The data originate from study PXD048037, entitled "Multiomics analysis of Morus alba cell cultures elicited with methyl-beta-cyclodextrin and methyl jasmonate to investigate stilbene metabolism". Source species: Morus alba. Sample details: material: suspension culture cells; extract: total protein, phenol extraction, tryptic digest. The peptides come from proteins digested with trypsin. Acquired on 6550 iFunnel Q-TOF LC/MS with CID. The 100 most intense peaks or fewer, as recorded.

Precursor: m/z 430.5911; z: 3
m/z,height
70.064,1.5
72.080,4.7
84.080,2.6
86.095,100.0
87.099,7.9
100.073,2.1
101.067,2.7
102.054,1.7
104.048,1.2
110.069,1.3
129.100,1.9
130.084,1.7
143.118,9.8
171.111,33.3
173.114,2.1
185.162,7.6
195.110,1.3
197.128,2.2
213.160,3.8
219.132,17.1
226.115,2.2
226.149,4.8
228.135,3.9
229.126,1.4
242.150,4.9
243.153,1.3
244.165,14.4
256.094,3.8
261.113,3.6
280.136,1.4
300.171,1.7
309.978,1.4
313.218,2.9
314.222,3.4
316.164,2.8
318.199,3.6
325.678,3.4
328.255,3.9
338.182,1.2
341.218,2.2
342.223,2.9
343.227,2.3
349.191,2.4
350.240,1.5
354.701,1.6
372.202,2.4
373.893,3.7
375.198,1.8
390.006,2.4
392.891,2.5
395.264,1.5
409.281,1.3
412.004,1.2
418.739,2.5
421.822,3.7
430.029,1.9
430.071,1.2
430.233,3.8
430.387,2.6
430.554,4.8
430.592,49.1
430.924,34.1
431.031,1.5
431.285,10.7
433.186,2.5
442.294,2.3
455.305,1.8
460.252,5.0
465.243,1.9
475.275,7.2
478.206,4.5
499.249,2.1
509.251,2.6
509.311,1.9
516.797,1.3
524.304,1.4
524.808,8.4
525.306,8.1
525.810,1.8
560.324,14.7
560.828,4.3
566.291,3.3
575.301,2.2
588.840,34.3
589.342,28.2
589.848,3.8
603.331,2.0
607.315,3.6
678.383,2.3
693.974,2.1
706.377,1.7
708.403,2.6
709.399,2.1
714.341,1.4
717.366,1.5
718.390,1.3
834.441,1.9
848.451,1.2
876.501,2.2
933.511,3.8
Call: LGAVLQHEVVPK
Conf.: 99%
Modified residues: none
Molecular formula: C59H100N16O16
Theoretical neutral mass: 1288.7503 Da
Precursor mass error: +0.9 ppm
Source protein: Mitochondrial outer membrane protein porin 2 (L484_009397, W9RIY9)
Fragment assignments: 86.095 -> immonium L/I | 588.840 -> y11^2+ | 171.111 -> b2 | 589.342 -> y11^2+ iso1 | 560.324 -> y10^2+ | 244.165 -> y2 | 143.118 -> a2 | 524.808 -> y9^2+ | 525.306 -> y9^2+ iso1 | 87.099 -> immonium L/I iso1 | 185.162 -> VL-CO internal | 475.275 -> y8^2+ | 242.150 -> b3 | 72.080 -> immonium V | 560.828 -> y10^2+ iso1 | 228.135 -> GAV internal | 589.848 -> y11^2+ iso2 | 213.160 -> VL internal | 84.080 -> immonium K-NH3 | 708.403 -> y6 | 392.891 -> y11^3+ | 418.739 -> y7^2+ | 442.294 -> y4 | 341.218 -> b4 | 197.128 -> VP internal | 465.243 -> HEVV internal | 129.100 -> y1-H2O | 525.810 -> y9^2+ iso2 | 102.054 -> immonium E | 130.084 -> y1-NH3 | 354.701 -> y6^2+ | 70.064 -> immonium P | 110.069 -> immonium H | 243.153 -> b3 iso1 | 848.451 -> b8